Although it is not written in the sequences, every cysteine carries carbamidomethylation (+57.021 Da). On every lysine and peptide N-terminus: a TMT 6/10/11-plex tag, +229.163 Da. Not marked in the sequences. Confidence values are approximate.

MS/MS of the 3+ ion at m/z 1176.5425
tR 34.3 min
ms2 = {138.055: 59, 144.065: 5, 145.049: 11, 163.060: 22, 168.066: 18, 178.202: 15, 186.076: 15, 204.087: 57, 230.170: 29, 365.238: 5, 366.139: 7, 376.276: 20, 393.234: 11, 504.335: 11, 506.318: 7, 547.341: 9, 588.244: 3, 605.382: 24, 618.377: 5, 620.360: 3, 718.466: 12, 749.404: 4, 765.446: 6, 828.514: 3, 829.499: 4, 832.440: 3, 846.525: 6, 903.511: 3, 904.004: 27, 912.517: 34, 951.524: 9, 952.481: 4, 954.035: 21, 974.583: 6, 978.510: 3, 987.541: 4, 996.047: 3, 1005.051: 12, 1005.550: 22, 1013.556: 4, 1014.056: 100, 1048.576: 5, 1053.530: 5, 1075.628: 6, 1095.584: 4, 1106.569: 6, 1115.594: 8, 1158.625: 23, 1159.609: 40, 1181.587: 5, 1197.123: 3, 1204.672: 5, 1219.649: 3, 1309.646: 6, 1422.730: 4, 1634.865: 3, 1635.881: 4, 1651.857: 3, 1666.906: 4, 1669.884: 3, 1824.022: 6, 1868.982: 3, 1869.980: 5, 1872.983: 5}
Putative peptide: YLN(+1702.58)ETQQLTQK with an M+1 precursor (0.90)
Modified residues: an N-glycan of composition HexNAc2Hex8 on N3; Formula: C139[13C]8H242N20[15N]2O75; Share of listed intensity explained: 61%; Cleavages seen: 10 of 10; Source protein: Murinoglobulin-1 (Mug1, P28665); Precursor neutral mass: 3526.606 Da (M+1 peak); Stretches of unproven order: none
Labelled peaks:
376.276,y1
504.335,y2
605.382,y3
718.466,y4
846.525,y5
974.583,y6
1075.628,y7
1204.672,y8
393.234,b1
506.318,b2
620.360,b3
749.404,b4
978.510,b6
1106.569,b7
1219.649,b8
828.514,y5-H2O
829.499,y5-NH3
832.440,b5-H2O
365.238,a1
138.055,HexNAc fragment
144.065,HexNAc fragment
168.066,HexNAc-2H2O
186.076,HexNAc-H2O
204.087,HexNAc
366.139,HexHexNAc
912.517,Y0++
1014.056,Y1++
1115.594,Y2++
1824.022,Y0
230.170,intact tag

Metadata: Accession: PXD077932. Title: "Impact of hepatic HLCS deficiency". The sample was sourced from Mus musculus. Proteolysis: trypsin. The measurements used Orbitrap Fusion Lumos as the mass spectrometer and HCD for fragmentation.